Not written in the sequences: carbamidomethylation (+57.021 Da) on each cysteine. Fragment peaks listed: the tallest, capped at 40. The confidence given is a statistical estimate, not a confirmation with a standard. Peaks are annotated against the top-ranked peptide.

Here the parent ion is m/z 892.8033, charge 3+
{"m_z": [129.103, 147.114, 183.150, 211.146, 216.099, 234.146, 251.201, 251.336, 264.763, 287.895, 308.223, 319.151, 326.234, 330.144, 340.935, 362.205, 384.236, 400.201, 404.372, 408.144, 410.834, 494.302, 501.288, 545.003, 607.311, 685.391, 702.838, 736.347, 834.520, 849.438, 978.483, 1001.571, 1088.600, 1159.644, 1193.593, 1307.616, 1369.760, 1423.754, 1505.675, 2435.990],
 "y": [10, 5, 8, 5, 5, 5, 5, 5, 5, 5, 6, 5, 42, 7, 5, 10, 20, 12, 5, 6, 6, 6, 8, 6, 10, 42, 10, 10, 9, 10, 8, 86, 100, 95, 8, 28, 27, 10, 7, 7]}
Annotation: y1 +K = 147.11; y4 +GSA = 362.21; y10 = 1001.57; y10^2 = 501.29; y11 +S = 1088.60; y12 +A = 1159.64; y14^2 +PL = 685.39; b5 = 607.31; b7 +EI = 849.44; b8 +E = 978.48; b11 +SQN = 1307.62; b12^2 +P = 702.84; y1-H2O = 129.10; internal PL-CO = 183.15; internal PL = 211.15; internal SQ = 216.10; internal SQN = 330.14; internal DYE = 408.14
Proposed sequence: LSKDYEIESQNPLASPTNTLLGSAK (90%)
Modified residues: none
Formula: C116H190N30O42
Calculated mass: 2675.3654 Da
Precursor mass error: +8.5 ppm
Matched intensity: 68%
Bond coverage: 10 of 24
Protein's organism: Homo sapiens
Order not shown by the fragments: L1-Y5, E6-I7, S9-N11, P16-L21, G22-A24

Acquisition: The sample originates from Homo sapiens. Ion dissociation was performed by HCD.